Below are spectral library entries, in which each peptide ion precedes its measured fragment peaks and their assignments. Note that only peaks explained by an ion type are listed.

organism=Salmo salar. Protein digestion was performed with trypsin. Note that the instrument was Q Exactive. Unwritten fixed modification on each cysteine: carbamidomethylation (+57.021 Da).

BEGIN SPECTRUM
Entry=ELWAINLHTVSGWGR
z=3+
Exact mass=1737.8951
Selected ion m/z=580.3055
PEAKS
> 159.091 100 [imm. W]
> 215.139 51 [a2]
> 228.134 13 [IN internal]
> 258.123 12 [WA internal]
> 299.172 23 [AIN internal]
> 411.202 24 [b3-H2O]
> 441.222 24 [y8-H2O++]
> 450.226 19 [y8++]
> 475.243 9 [y4]
> 497.765 6 [y9-H2O++]
> 554.782 6 [y10-H2O++]
> 562.272 29 [y5]
> 647.344 9 [y12-NH3++]
> 655.851 13 [y12++]
> 656.353 15 [y12++ iso1]
> 661.339 30 [y6]
> 748.890 5 [y13++]
> 749.396 7 [y13++ iso1]
> 762.388 68 [y7]
> 881.437 8 [y8-H2O]
> 899.445 44 [y8]
> 1012.524 14 [y9]
> 1126.575 13 [y10]
END SPECTRUM
Posterior probability: 99%